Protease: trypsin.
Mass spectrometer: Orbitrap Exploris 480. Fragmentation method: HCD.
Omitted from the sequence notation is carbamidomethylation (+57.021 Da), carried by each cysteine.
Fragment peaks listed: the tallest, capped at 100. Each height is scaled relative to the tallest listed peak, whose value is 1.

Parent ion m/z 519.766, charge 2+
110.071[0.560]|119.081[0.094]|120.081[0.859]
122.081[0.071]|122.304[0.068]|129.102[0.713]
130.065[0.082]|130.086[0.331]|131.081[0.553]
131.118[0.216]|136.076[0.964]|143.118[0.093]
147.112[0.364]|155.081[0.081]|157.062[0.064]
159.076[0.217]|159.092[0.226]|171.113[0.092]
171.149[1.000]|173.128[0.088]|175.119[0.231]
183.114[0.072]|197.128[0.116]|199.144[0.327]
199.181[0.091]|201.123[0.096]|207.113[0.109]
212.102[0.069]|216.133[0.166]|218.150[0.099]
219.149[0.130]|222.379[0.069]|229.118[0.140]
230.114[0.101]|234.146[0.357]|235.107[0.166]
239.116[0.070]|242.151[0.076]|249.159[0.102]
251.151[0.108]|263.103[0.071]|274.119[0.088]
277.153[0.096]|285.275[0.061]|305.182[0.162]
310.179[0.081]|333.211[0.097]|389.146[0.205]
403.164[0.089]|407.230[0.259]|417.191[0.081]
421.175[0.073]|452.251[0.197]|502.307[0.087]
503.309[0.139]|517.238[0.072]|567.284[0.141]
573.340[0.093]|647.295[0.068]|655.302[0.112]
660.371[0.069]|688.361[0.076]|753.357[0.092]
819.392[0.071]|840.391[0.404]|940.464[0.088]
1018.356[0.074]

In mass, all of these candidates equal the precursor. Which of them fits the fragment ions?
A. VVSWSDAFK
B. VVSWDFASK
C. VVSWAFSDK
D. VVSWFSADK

(B)
Matched ions (b and y): 5 for A, 8 for B, 5 for C and 5 for D.

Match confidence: 99%
Annotated peaks: imm. F (120.081); y1-H2O (129.102); y1-NH3 (130.086); y1 (147.112); imm. W (159.092); a2 (171.149); b2 (199.144); y2-H2O (216.133); y2 (234.146); y3 (305.182); int(SWD) (389.146); int(DFAS) (421.175); y4 (452.251); y5 (567.284); y6 (753.357); y7 (840.391)